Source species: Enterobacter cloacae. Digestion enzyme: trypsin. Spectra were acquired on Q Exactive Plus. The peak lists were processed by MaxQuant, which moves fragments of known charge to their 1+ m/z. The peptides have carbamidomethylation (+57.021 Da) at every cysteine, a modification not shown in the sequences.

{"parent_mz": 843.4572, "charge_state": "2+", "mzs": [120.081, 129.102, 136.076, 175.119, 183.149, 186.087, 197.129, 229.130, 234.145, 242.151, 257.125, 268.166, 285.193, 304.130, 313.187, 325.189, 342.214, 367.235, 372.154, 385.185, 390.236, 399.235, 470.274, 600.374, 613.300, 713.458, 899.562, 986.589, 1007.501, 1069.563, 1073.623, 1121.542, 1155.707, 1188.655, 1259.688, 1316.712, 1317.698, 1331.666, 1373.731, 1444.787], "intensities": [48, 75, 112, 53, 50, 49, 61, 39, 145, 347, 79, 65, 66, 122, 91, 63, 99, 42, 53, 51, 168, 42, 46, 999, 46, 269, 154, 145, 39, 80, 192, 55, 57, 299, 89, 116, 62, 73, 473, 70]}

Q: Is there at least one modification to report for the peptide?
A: No reportable modification.

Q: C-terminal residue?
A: K (lysine).

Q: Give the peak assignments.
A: [(129.102, "y1-H2O"), (186.087, "internal AGG"), (234.145, "y2"), (242.151, "b3"), (257.125, "internal AGGA"), (268.166, "internal PIG"), (285.193, "a4"), (313.187, "b4"), (367.235, "internal PIGV"), (390.236, "y4"), (600.374, "y6"), (613.300, "b8"), (713.458, "y7"), (899.562, "y9"), (986.589, "y10"), (1073.623, "y11"), (1188.655, "y12"), (1259.688, "y13"), (1316.712, "y14"), (1373.731, "y15")]

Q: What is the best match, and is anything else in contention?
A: AGIAGGADSSSVLPIGVSK
Certainty: 0.99

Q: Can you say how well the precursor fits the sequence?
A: The calculated m/z equals 843.4571; accordingly, the error equals +0.2 ppm.

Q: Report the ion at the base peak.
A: Ion: y6. m/z: 600.374. Corresponds to the last 6 residues (PIGVSK), charge 1+.

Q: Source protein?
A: 3-ketoacyl-CoA thiolase (fadI, A0AA42QYP7), residues 120 to 138 (other genes whose proteins hold it: 1).

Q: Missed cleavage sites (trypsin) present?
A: Zero missed sites.